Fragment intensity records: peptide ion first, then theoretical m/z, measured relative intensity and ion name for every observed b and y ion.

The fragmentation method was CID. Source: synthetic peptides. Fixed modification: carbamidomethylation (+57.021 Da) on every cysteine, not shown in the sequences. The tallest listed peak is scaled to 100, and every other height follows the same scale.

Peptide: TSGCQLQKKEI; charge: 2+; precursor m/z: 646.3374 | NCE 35
[580.79, 100](b10^2) [552.30, 25](y9^2) [517.33, 18](y4) [516.27, 17](b9^2) [1031.53, 15](b9)
[389.24, 14](y3) [758.48, 10](y6) [903.44, 10](b8) [595.81, 7](y10^2) [775.34, 7](b7)
[886.54, 4](y7) [406.14, 2](b4) [523.79, 2](y8^2) [534.20, 2](b5) [1103.59, 2](y9)
[261.14, 1](y2)

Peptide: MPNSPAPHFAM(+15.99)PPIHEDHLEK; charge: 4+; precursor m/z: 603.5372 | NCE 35
[760.70, 100](y20^3) [728.35, 38](y19^3) [755.68, 26](b20^3) [661.32, 23](y17^3) [690.34, 17](y18^3)
[790.38, 11](y13^2) [712.66, 10](b19^3) [629.28, 7](b17^3) [526.30, 6](y4) [416.69, 5](b8^2)
[907.43, 5](y7) [716.85, 4](y12^2) [572.94, 3](y14^3) [991.48, 3](y17^2) [229.10, 2](b2)
[430.18, 2](b4) [490.23, 2](b9^2) [527.23, 2](b5) [559.29, 2](y9^2) [607.81, 2](y10^2)
[674.97, 2](b18^3) [681.33, 2](y11^2) [770.37, 2](y6) [858.91, 2](y14^2) [454.22, 1](y7^2)
[590.94, 1](b16^3) [641.33, 1](y5) [832.38, 1](b8) [1011.95, 1](b18^2) [1068.49, 1](b19^2)

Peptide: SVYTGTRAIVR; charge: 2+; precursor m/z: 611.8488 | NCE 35
[1048.58, 100](b10) [949.51, 32](b9) [458.31, 29](y4) [518.80, 28](y9^2) [387.27, 14](y3)
[765.39, 13](b7) [175.12, 12](y1) [437.27, 10](y8^2) [836.43, 9](b8) [350.17, 8](b3)
[274.19, 7](y2) [187.11, 6](b2) [772.48, 6](y7) [873.53, 6](y8) [568.33, 5](y10^2)
[1036.59, 5](y9) [451.22, 3](b4) [358.23, 2](y6^2) [418.72, 2](b8^2) [307.71, 1](y5^2)
[715.46, 1](y6)

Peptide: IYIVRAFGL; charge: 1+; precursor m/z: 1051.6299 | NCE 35
[938.55, 100](y8) [920.54, 35](b8) [645.41, 33](b5) [716.45, 10](b6) [662.40, 6](y6)
[390.24, 5](b3) [563.33, 5](y5) [775.48, 5](y7) [863.51, 5](b7) [489.31, 4](b4)

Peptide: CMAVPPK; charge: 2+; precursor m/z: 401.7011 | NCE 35
[341.22, 100](y3) [511.32, 50](y5) [462.18, 41](b4) [363.12, 31](b3) [292.08, 16](b2)
[440.29, 11](y4) [244.17, 8](y2) [656.29, 6](b6) [147.11, 4](y1) [559.24, 4](b5)
[642.36, 3](y6)